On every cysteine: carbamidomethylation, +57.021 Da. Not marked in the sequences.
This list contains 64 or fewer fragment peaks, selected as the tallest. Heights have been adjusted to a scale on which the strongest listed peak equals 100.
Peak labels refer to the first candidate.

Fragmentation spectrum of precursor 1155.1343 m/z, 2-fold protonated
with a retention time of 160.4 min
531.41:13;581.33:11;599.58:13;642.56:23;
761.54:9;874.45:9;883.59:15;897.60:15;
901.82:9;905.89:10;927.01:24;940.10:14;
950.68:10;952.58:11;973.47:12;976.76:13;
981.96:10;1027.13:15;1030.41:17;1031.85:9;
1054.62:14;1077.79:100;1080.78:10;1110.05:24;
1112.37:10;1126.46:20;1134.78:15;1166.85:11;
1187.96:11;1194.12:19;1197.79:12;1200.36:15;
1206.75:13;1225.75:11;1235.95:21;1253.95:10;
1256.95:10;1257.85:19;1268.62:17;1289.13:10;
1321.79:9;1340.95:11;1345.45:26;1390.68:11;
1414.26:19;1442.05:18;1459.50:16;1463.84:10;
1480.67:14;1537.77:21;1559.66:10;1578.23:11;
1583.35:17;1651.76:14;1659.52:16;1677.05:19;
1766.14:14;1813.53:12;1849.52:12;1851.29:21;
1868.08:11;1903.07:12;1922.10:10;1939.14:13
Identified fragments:
1537.77 → b14
1030.41 → y9
883.59 → y8-H2O
531.41 → y5
1939.14 → y18
1903.07 → b18-H2O
1390.68 → b13-H2O
1256.95 → y11
1922.10 → y18-NH3
Possible identities:
- [Carbamyl]-ITLSPEGAQLLLEEIQAALKE (tentative)

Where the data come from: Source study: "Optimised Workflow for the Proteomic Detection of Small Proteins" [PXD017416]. The sample comes from Bacillus subtilis subsp. subtilis str. 168. Proteolysis was carried out with trypsin. Note that fragmentation was by CID. Fragments were measured at unit resolution, so match them within 0.5 m/z.